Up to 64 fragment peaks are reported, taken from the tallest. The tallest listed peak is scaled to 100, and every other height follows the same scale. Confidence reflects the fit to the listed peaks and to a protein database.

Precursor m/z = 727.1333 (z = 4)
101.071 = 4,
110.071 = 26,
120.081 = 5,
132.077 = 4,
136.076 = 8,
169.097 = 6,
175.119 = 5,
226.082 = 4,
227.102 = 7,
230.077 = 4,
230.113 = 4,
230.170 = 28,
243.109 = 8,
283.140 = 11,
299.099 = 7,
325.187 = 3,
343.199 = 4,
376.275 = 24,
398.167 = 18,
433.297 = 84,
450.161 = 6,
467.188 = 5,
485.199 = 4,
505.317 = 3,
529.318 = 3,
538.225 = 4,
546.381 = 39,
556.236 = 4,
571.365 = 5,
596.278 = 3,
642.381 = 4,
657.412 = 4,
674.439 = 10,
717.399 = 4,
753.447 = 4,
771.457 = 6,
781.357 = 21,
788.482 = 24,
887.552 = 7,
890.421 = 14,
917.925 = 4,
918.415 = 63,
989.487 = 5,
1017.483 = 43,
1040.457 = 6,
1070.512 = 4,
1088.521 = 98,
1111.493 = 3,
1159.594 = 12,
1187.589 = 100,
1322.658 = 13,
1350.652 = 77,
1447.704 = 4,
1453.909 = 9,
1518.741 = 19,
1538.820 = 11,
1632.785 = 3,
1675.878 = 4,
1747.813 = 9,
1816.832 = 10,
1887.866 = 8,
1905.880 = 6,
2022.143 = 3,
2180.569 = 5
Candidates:
* (tmt)-YESGDHVAVYPANDSALVNQLGK(tmt) | 0.99
Mods: a TMT 6/10/11-plex tag on the N-terminus and a TMT 6/10/11-plex tag on K23
Elemental formula: C123[13C]8H203N31[15N]2O41
Theoretical neutral mass: 2904.5023 Da
Share of listed intensity explained: 87%
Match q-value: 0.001
From protein: NADPH--cytochrome P450 reductase (POR, P16435)
Taxon: Homo sapiens
Measured neutral mass: 2904.504 Da
Order taken from the database: Y1-D5
Peak assignments: imm(Q) = 101.071, imm(H) = 110.071, imm(Y) = 136.076, int(PA) = 169.097, int(ND) = 230.077, tag ion = 230.170, int(NQ) = 243.109, int(PAN) = 283.140, y1 = 376.275, int(PAND) = 398.167, y2 = 433.297, int(PANDS) = 485.199, y3 = 546.381, int(PANDSA) = 556.236, y4-NH3 = 657.412, y4 = 674.439, y5-NH3 = 771.457, b5 = 781.357, y5 = 788.482, y6 = 887.552, a6 = 890.421, b15++ = 917.925, b6 = 918.415, a7 = 989.487, b7 = 1017.483, b8-H2O = 1070.512, b8 = 1088.521, a9 = 1159.594, b9 = 1187.589, a10 = 1322.658, b10 = 1350.652, b11 = 1447.704, b12 = 1518.741, b13 = 1632.785, b14 = 1747.813, b15-H2O = 1816.832, b16-H2O = 1887.866, b16 = 1905.880

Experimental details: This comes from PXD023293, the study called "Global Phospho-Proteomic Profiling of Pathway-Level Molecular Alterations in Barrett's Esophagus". The sample material stems from Homo sapiens. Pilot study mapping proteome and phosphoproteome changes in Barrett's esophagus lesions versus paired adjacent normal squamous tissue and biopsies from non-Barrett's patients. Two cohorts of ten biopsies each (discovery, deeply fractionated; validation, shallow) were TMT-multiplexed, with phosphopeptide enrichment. Protein cleavage by trypsin. The peptides were measured on Q Exactive HF-X. Peaks come from MaxQuant's processed lists, in which most multiply charged fragments are given as 1+.